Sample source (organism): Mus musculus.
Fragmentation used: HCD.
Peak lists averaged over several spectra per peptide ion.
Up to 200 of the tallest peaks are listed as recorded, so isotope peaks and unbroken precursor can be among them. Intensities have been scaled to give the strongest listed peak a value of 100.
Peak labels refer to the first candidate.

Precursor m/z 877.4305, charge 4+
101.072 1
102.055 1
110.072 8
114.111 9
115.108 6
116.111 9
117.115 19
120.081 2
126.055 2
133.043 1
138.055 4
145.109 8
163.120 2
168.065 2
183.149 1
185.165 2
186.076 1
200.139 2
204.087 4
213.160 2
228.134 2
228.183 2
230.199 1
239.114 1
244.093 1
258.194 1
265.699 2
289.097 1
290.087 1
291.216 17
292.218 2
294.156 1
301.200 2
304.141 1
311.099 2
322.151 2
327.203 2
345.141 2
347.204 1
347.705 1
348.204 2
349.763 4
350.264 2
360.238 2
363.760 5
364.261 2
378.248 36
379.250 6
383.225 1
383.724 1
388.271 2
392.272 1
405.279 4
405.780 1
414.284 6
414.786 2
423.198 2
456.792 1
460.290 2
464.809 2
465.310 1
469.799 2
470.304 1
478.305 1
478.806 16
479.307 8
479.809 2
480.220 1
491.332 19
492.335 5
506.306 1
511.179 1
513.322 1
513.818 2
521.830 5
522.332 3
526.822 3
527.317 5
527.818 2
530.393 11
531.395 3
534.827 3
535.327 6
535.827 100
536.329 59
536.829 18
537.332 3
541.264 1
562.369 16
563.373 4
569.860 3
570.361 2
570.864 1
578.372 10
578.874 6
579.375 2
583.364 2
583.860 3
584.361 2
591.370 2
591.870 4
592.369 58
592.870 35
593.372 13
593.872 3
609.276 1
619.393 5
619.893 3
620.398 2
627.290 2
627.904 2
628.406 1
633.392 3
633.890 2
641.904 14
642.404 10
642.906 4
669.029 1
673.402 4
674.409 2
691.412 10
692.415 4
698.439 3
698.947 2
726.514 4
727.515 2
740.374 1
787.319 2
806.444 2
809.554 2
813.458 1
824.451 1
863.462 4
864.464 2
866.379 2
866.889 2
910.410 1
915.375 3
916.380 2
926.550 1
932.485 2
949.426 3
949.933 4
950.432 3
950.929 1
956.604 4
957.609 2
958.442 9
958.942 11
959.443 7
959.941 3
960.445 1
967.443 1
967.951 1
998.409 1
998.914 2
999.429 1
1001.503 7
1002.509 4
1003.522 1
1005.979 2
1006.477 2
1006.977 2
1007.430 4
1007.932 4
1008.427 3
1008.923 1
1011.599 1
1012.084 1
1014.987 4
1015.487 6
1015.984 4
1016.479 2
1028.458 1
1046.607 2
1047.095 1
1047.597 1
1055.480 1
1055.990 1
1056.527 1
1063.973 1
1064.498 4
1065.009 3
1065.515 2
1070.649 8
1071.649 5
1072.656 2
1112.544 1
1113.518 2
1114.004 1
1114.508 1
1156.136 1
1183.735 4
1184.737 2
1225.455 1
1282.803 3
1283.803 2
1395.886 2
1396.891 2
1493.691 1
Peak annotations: 291.22 -> y1 +K[iTRAQ4plex]; 378.25 -> y2 +S; 491.33 -> y3 +L; 562.37 -> y4 +A; 691.41 -> y5 +E; 806.44 -> y6 +D; 863.46 -> y7 +G; 258.19 -> b1 +[iTRAQ4plex]-I; 530.39 -> b2 +K[iTRAQ4plex]; 265.70 -> b2++; 726.51 -> b4 +PV; 363.76 -> b4++; 414.28 -> b5++ +T; 956.60 -> b6 +E; 478.81 -> b6++; 1070.65 -> b7 +N; 535.83 -> b7++; 1183.74 -> b8 +L; 592.37 -> b8++; 1282.80 -> b9 +V; 641.90 -> b9++; 1395.89 -> b10 +L; 698.44 -> b10++; 360.24 -> y2-H2O; 673.40 -> y5-H2O; 932.49 -> y8-H3PO4; 1007.43 -> y17-H3PO4++; 1063.97 -> y18-H3PO4++; 809.55 -> b5-H2O; 405.28 -> b5-H2O++; 469.80 -> b6-H2O++; 526.82 -> b7-H2O++; 527.32 -> b7-NH3++; 583.36 -> b8-H2O++; 583.86 -> b8-NH3++; 633.39 -> b9-NH3++; 230.20 -> a1; 185.17 -> int(LV-CO); 200.14 -> int(NL-CO); 213.16 -> int(LV); 228.13 -> int(NL); 239.11 -> int(HT); 244.09 -> int(EN); 289.10 -> int(C[Carbamidomethyl]Q); 304.14 -> int(PSH-H2O); 322.15 -> int(PSH); 327.20 -> int(NLV); 345.14 -> int(TEN); 423.20 -> int(PSHT); 480.22 -> int(PSHTG); 541.26 -> int(PVTEN); 627.29 -> int(PSHTGF); 101.07 -> immonium Q; 102.06 -> immonium E; 110.07 -> immonium H; 120.08 -> immonium F; 133.04 -> immonium C(cam); 145.11 -> whole tag; 114.11 -> reporter; 115.11 -> reporter; 116.11 -> reporter; 117.12 -> reporter; 292.22 -> y1 isotope; 364.26 -> b4++ isotope; 379.25 -> y2 isotope; 405.78 -> b5-H2O++ isotope; 414.79 -> b5++ isotope; 470.30 -> b6-H2O++ isotope; 479.31 -> b6++ isotope; 479.81 -> b6++ 2nd isotope; 492.34 -> y3 isotope; 527.82 -> b7-NH3++ isotope; 531.40 -> b2 isotope; 536.33 -> b7++ isotope; 536.83 -> b7++ 2nd isotope; 537.33 -> b7++ 3rd isotope; 563.37 -> y4 isotope; 584.36 -> b8-NH3++ isotope; 592.87 -> b8++ isotope; 593.37 -> b8++ 2nd isotope; 593.87 -> b8++ 3rd isotope; 633.89 -> b9-NH3++ isotope; 642.40 -> b9++ isotope; 642.91 -> b9++ 2nd isotope; 674.41 -> y5-H2O isotope; 692.42 -> y5 isotope; 698.95 -> b10++ isotope; 727.52 -> b4 isotope; 864.46 -> y7 isotope; 957.61 -> b6 isotope; 1007.93 -> y17-H3PO4++ isotope; 1008.43 -> y17-H3PO4++ 2nd isotope; 1008.92 -> y17-H3PO4++ 3rd isotope; 1071.65 -> b7 isotope; 1072.66 -> b7 2nd isotope; 1184.74 -> b8 isotope; 1283.80 -> b9 isotope; 1396.89 -> b10 isotope
Likeliest peptide: [iTRAQ4plex]-IK[iTRAQ4plex]PVTENLVLPSHTGFC[Carbamidomethyl]QS[Phospho]S[Phospho]GDEALSK[iTRAQ4plex] (45%); or [iTRAQ4plex]-IK[iTRAQ4plex]PVTENLVLPSHT[Phospho]GFC[Carbamidomethyl]QSS[Phospho]GDEALSK[iTRAQ4plex] (15%); or [iTRAQ4plex]-IK[iTRAQ4plex]PVTENLVLPS[Phospho]HTGFC[Carbamidomethyl]QSS[Phospho]GDEALSK[iTRAQ4plex] (15%); or [iTRAQ4plex]-IK[iTRAQ4plex]PVTENLVLPSHT[Phospho]GFC[Carbamidomethyl]QS[Phospho]SGDEALSK[iTRAQ4plex] (10%)
Too few site-determining ions to place the modification firmly.
Protein match: Transcriptional regulator ATRX (Atrx, Q61687)